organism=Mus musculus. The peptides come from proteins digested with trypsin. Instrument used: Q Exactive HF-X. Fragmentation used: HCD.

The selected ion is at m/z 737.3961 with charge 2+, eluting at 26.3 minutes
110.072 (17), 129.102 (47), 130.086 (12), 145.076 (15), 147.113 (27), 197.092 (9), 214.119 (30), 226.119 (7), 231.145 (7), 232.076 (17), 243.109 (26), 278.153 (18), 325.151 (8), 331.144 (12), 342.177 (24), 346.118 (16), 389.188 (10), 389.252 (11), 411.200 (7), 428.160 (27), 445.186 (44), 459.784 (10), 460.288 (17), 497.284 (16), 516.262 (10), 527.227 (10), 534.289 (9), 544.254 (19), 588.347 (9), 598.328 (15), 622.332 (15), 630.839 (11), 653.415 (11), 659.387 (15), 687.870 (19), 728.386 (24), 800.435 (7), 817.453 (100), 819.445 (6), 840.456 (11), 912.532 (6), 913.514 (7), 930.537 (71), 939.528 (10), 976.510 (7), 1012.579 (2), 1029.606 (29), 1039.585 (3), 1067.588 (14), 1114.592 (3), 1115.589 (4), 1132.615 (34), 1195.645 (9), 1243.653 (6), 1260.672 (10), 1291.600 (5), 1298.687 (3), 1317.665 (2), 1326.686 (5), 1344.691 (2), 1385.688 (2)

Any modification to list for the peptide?
The answer is no.

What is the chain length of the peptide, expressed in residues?
Its length is 14 residues.

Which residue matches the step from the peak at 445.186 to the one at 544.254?
The step is 99.068; valine (V) has residue mass 99.068 and matches it.

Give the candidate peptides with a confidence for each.
VNQCVIGTAQANKK (confidence 0.99)

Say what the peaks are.
129.10 y1-H2O
130.09 y1-NH3
147.11 y1
197.09 b2-NH3
214.12 b2
232.08 internal QC
243.11 internal NQ
325.15 b3-NH3
331.14 internal QCV
342.18 b3
346.12 internal NQC
389.25 y3
428.16 b4-NH3
445.19 b4
460.29 y4
516.26 a5
527.23 b5-NH3
544.25 b5
588.35 y5
622.33 y12-NH3++
630.84 y12++
659.39 y6
728.39 parent-H2O++
817.45 y8
912.53 y9-H2O
913.51 y9-NH3
930.54 y9
1012.58 y10-NH3
1029.61 y10
1115.59 y11-NH3
1132.62 y11
1243.65 y12-NH3
1260.67 y12

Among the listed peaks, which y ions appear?
y1, y3, y4, y5, y6, y8, y9, y10, y11 and y12.

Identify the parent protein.
Kinesin-like protein KIFC1 (Kifc1, Q9QWT9), residues 661 to 674; the same sequence is also encoded elsewhere (other genes: 1).